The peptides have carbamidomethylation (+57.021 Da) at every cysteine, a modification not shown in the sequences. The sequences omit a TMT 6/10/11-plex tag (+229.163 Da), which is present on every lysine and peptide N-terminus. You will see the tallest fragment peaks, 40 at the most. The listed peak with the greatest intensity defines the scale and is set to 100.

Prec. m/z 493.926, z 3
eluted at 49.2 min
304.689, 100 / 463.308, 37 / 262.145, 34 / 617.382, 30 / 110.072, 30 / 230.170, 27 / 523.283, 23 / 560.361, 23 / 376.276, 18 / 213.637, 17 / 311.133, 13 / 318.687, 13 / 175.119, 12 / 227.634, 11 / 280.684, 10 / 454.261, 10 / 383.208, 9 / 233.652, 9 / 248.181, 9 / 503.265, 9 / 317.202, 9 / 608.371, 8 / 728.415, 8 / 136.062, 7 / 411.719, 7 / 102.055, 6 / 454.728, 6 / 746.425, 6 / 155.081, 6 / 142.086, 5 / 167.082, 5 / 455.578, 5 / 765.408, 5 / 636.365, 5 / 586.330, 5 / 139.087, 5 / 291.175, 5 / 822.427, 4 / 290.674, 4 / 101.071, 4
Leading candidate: SHS[+79.9663]LEGPSK
Confidence: 0.99
Could also be: none
Chemical formula: C55[13C]8H105N14[15N]2O22P; Monoisotopic mass: 1478.7536 Da; Matched intensity: 62%; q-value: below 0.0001; From protein: Disks large-associated protein 1 (Dlgap1, Q9D415); Residues: 152-160; Precursor neutral mass: 1478.756 Da
Peak annotations:
mz,ion
102.055,imm E
110.072,imm H
155.081,int GP
227.634,b2++
230.170,whole tag
262.145,b3-H3PO4++
280.684,y3++
311.133,b3++
317.202,b1
318.687,b4-H3PO4++
376.276,y1
383.208,b5-H3PO4++
411.719,b6-H3PO4++
454.261,b2
463.308,y2
523.283,b3-H3PO4
560.361,y3
617.382,y4
636.365,b4-H3PO4
728.415,y5-H2O
746.425,y5
765.408,b5-H3PO4
822.427,b6-H3PO4

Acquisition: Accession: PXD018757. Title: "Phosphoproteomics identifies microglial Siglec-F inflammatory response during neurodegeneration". Taxon: Mus musculus. Conditions of this sample: method: TMT labelled, phosphopeptide enrichment, LC-MS/MS. The peptides result from digestion with trypsin. Fragment ions were generated by HCD.